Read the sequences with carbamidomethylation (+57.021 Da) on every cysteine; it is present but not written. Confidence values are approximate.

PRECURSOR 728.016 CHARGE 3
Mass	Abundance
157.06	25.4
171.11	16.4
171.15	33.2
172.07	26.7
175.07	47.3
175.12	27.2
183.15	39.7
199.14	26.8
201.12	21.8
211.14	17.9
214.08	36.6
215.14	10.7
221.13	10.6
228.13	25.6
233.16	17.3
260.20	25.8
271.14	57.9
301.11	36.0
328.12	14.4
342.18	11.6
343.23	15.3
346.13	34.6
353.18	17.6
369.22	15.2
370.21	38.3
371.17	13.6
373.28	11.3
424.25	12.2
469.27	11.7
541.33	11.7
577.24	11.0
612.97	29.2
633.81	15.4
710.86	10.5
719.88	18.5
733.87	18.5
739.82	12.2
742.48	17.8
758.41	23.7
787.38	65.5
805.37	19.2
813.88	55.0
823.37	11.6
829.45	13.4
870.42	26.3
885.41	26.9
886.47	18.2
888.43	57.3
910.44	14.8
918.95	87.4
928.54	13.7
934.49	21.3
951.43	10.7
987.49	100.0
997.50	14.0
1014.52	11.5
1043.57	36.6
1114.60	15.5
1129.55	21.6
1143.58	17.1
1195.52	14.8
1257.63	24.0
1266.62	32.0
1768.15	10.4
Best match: SSGNPICSIHDQGAGGNGNVLK
Assignment confidence: very strong, 99%
PTMs: only the fixed ones
Chemical formula: C88H144N30O33S
Theoretical neutral mass: 2181.0233 Da
Intensity explained: 41%
Backbone bonds with an ion: 12 of 21
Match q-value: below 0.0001
Organism: Sparus aurata
Order not fixed by the main ion series: G3-N4, S8-I9, G15-V20, L21-K22
Interpreted peaks: 157.06 b(2)-H2O; 175.07 b(2); 214.08 b(3)-H2O; 260.20 y(2); 271.14 internal GNV; 301.11 internal DQG; 328.12 b(4)-H2O; 346.13 b(4); 371.17 internal PIC; 633.81 y(13)²⁺; 733.87 y(15)²⁺; 758.41 y(8); 805.37 y(16)-NH3²⁺; 813.88 y(16)²⁺; 829.45 y(9); 870.42 y(17)²⁺; 886.47 y(10); 910.44 y(18)-NH3²⁺; 918.95 y(18)²⁺; 997.50 y(11)-NH3; 1014.52 y(11); 1129.55 y(12); 1266.62 y(13)
Probably mixed in: VVNGVVTPLDEGEK/2 at m/z 728.39, with 199.14 b(2); 370.21 b(4); 469.27 b(5); 577.24 y(5); 787.38 y(7); 888.43 y(8); 987.49 y(9); 1143.58 y(11); 1257.63 y(12)

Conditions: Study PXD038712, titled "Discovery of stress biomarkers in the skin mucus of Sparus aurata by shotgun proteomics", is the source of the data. Source organism: Sparus aurata. Sample details: material: skin mucus; treatment: repeated net-handling. Digestion of the proteins employed trypsin. Spectrometer: Q Exactive.